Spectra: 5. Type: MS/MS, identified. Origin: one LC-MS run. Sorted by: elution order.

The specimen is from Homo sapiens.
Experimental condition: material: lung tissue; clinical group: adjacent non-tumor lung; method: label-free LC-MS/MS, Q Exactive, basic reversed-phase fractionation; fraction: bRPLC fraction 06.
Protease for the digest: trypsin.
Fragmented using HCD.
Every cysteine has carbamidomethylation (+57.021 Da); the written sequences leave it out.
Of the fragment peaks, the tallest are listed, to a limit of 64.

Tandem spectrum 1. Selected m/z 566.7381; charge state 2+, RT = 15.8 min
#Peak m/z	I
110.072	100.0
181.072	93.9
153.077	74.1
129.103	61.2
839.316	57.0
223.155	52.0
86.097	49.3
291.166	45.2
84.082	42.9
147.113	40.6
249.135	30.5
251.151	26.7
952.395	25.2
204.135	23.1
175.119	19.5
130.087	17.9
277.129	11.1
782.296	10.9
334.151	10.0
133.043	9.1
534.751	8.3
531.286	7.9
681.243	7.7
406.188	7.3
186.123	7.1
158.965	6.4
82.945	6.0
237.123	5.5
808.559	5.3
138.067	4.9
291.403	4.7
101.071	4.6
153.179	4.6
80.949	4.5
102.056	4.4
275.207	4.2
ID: [Carbamyl]-HIGTDCDSGK (confidence 0.99)
Calculated monoisotopic mass: 1131.4615 Da
Intensity explained: 75%
Backbone bonds with an ion: 8 of 9
Organism: Homo sapiens
Assigned peaks:
147.113 → y1
204.135 → y2
291.166 → y3
406.188 → y4
681.243 → y6
782.296 → y7
839.316 → y8
952.395 → y9
181.072 → b1
129.103 → y1-H2O
130.087 → y1-NH3
186.123 → y2-H2O
153.077 → a1
84.082 → imm(K-NH3)
86.097 → imm(L/I)
110.072 → imm(H)
133.043 → imm(C(cam))

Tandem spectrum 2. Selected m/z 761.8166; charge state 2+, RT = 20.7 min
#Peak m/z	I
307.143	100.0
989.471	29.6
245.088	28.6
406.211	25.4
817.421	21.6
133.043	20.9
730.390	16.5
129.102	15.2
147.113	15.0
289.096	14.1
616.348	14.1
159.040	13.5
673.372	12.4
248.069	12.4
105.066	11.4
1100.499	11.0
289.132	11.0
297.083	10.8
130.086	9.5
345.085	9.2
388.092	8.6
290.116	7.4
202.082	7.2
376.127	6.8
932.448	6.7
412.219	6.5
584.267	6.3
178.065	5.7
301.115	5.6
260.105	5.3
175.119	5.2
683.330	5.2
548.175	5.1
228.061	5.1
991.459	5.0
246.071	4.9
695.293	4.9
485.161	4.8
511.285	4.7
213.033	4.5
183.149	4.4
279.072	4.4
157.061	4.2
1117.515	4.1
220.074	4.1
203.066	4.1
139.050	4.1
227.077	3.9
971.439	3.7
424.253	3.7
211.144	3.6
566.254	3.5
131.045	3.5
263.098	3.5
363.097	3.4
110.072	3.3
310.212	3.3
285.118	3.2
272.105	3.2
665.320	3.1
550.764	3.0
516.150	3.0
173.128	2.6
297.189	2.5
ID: [Carbamyl]-DSCQGDSGGPLVCK (confidence 0.99)
Calculated monoisotopic mass: 1521.6188 Da
Intensity explained: 71%
Backbone bonds with an ion: 11 of 13
Assigned peaks:
147.113 → y1
307.143 → y2
406.211 → y3
616.348 → y5
673.372 → y6
730.390 → y7
817.421 → y8
932.448 → y9
989.471 → y10
159.040 → b1
246.071 → b2
129.102 → y1-H2O
130.086 → y1-NH3
289.132 → y2-H2O
290.116 → y2-NH3
1100.499 → y11-NH3
228.061 → b2-H2O
388.092 → b3-H2O
516.150 → b4-H2O
131.045 → a1
183.149 → int PL-CO
202.082 → int SGG
203.066 → int DS
211.144 → int PL
220.074 → int SC-CO
248.069 → int SC
260.105 → int VC
289.096 → int CQ
301.115 → int QGD
310.212 → int PLV
376.127 → int SCQ
133.043 → imm(C(cam))

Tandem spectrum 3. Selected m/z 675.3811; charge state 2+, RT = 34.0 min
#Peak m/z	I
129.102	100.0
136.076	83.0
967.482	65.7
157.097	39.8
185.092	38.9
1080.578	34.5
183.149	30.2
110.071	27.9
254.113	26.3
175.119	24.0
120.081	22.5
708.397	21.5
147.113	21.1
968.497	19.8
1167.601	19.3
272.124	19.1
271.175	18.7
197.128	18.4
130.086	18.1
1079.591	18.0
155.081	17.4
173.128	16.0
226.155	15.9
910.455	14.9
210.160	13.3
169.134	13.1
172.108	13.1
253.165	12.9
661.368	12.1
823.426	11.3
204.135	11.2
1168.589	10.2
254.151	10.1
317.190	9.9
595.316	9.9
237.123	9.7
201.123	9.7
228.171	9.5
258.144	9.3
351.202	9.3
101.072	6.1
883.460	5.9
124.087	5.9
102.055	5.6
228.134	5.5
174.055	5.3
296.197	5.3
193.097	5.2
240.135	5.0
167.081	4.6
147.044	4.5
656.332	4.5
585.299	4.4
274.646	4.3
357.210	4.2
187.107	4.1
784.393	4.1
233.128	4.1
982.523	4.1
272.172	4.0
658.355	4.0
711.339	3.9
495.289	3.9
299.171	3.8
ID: [Carbamyl]-KVPVVQAYAFGK (confidence 0.99)
Calculated monoisotopic mass: 1348.7503 Da
Intensity explained: 38%
Backbone bonds with an ion: 10 of 11
Organism: Homo sapiens
Assigned peaks:
147.113 → y1
204.135 → y2
351.202 → y3
585.299 → y5
656.332 → y6
784.393 → y7
883.460 → y8
982.523 → y9
1079.591 → y10
172.108 → b1
271.175 → b2
129.102 → y1-H2O
130.086 → y1-NH3
187.107 → y2-NH3
253.165 → b2-H2O
254.151 → b2-NH3
296.197 → int VPV
299.171 → int VQA
495.289 → int PVVQA
658.355 → int PVVQAY
101.072 → imm(Q)
120.081 → imm(F)
136.076 → imm(Y)

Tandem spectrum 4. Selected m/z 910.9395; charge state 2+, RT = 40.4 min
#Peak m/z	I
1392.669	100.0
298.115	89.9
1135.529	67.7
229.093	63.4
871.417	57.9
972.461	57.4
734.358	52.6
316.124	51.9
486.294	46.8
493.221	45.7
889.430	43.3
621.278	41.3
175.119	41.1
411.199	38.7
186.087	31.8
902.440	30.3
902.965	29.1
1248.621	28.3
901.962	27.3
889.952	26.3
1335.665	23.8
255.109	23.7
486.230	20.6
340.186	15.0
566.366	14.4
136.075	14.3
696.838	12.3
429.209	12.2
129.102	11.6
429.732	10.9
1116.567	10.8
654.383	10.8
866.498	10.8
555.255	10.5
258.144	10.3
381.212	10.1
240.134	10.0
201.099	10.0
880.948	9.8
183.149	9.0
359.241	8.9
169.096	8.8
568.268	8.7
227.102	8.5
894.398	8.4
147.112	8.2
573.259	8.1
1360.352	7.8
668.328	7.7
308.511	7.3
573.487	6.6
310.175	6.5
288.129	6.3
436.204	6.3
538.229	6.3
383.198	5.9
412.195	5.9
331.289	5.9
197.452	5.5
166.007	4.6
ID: [Carbamyl]-GQSLGSLYTHLQGCTR (confidence 0.99)
Calculated monoisotopic mass: 1819.8635 Da
Intensity explained: 68%
Backbone bonds with an ion: 13 of 15
Organism: Homo sapiens
Assigned peaks:
175.119 → y1
436.204 → y3
493.221 → y4
621.278 → y5
734.358 → y6
871.417 → y7
972.461 → y8
1135.529 → y9
568.268 → y9^2+
1248.621 → y10
1335.665 → y11
668.328 → y11^2+
1392.669 → y12
696.838 → y12^2+
229.093 → b2
316.124 → b3
429.209 → b4
486.230 → b5
573.259 → b6
298.115 → b3-H2O
411.199 → b4-H2O
555.255 → b6-H2O
201.099 → a2
288.129 → a3
186.087 → int QG
240.134 → int SLG-H2O
258.144 → int SLG
136.075 → imm(Y)

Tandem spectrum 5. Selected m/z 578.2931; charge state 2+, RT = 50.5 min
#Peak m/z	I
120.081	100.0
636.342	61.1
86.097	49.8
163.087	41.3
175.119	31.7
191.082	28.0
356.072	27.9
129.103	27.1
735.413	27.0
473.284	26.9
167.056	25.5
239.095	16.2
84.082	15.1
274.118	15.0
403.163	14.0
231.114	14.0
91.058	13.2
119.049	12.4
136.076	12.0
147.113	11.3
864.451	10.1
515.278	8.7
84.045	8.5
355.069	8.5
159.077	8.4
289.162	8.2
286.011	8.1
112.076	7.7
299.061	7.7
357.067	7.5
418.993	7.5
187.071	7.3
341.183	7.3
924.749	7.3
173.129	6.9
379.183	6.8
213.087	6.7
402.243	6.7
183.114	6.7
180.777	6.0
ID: [Carbamyl]-FTEVYAINR (confidence 0.99)
Calculated monoisotopic mass: 1154.5720 Da
Intensity explained: 61%
Backbone bonds with an ion: 8 of 8
Organism: Homo sapiens
Assigned peaks:
175.119 → y1
289.162 → y2
402.243 → y3
473.284 → y4
636.342 → y5
735.413 → y6
864.451 → y7
191.082 → b1
274.118 → b2-H2O
403.163 → b3-H2O
163.087 → a1
84.045 → imm(E-H2O)
86.097 → imm(L/I)
120.081 → imm(F)
136.076 → imm(Y)